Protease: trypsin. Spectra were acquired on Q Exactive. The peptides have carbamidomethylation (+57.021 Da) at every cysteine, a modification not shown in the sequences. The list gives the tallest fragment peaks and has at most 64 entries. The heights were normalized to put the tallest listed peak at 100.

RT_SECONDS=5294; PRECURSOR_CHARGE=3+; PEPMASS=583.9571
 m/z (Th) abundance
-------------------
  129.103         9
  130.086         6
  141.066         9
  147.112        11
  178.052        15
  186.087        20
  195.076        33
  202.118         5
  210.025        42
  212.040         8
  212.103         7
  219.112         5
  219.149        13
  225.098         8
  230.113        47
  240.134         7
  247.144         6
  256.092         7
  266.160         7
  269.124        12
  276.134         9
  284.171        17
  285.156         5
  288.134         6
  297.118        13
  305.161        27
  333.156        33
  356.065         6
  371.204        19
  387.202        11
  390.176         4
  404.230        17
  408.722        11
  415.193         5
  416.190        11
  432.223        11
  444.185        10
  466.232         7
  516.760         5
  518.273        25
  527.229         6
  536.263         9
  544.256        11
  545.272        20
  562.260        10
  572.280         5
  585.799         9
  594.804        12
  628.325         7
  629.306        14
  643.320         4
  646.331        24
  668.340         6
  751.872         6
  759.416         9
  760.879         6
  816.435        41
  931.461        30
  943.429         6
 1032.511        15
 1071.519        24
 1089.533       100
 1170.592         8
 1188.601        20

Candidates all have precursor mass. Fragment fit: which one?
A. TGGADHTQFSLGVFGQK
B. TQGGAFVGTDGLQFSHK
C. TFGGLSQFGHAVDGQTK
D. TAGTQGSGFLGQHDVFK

It's B: TQGGAFVGTDGLQFSHK.

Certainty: 0.99
Labelled peaks:
y1: 147.112
y2: 284.171
y3: 371.204
y4: 518.273
y5: 646.331
y6: 759.416
y7: 816.435
y7(2+): 408.722
y8: 931.461
y8(2+): 466.232
y9: 1032.511
y9(2+): 516.760
y10: 1089.533
y10(2+): 545.272
y11: 1188.601
y11(2+): 594.804
y12(2+): 668.340
y15(2+): 760.879
b2: 230.113
b5: 415.193
b6: 562.260
y1-H2O: 129.103
y1-NH3: 130.086
y2-H2O: 266.160
y5-H2O: 628.325
y5-NH3: 629.306
y10-H2O: 1071.519
y10-H2O(2+): 536.263
y11-H2O: 1170.592
y11-H2O(2+): 585.799
y15-H2O(2+): 751.872
b2-H2O: 212.103
b3-H2O: 269.124
b6-H2O: 544.256
b7-H2O: 643.320
a2: 202.118
a5: 387.202
internal QG: 186.087
internal AF: 219.112
internal FV-CO: 219.149
internal SH: 225.098
internal FV: 247.144
internal QF: 276.134
internal GGAF: 333.156